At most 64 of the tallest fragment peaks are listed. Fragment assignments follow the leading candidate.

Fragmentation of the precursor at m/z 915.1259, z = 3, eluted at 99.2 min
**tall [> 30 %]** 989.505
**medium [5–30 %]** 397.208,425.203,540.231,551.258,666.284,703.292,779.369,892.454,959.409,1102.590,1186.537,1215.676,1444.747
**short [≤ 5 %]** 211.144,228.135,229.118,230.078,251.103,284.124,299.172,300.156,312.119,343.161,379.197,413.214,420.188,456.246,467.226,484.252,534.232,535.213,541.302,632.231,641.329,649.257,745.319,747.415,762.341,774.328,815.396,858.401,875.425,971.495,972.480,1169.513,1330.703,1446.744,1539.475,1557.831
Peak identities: y8 = 989.505; y9 = 1102.590; y6 = 779.369; b5 = 540.231; y4 = 551.258; y12 = 1444.747; a4 = 397.208; b4 = 425.203; b9 = 959.409; b11 = 1186.537; y5 = 666.284; y7 = 892.454; y10 = 1215.676; b6 = 703.292; internal AID = 300.156; b3 = 312.119; y11 = 1330.703; internal LND = 343.161; y13 = 1557.831; y8-NH3 = 972.480; y6-NH3 = 762.341; internal LP = 211.144; b7 = 774.328; b11-NH3 = 1169.513; internal NANL = 413.214; internal LLND = 456.246; a3 = 284.124; internal ID = 229.118; y7-NH3 = 875.425; y5-NH3 = 649.257; y3-NH3 = 420.188; y8-H2O = 971.495; internal ND = 230.078; y4-NH3 = 534.232; internal NL = 228.135; internal ANL = 299.172
Putative peptide: (pyro)-QEAIDYANANLLNDILPILDNFDR
Posterior probability: 0.99
Next best: none close
Modifications: cyclisation to pyroglutamate on the N-terminus
Monoisotopic mass: 2742.3501 Da
Bond coverage: 16 of 23
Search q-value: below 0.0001
Protein match: Protein GrpE (grpE, A0A0B7GTD2)
Measured neutral mass: 2742.356 Da

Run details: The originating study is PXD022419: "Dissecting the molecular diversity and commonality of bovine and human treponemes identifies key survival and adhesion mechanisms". Sample conditions: organism: Treponema phagedenis; material: cell pellet. Proteins were cut into peptides with trypsin. Spectra were acquired on Q Exactive.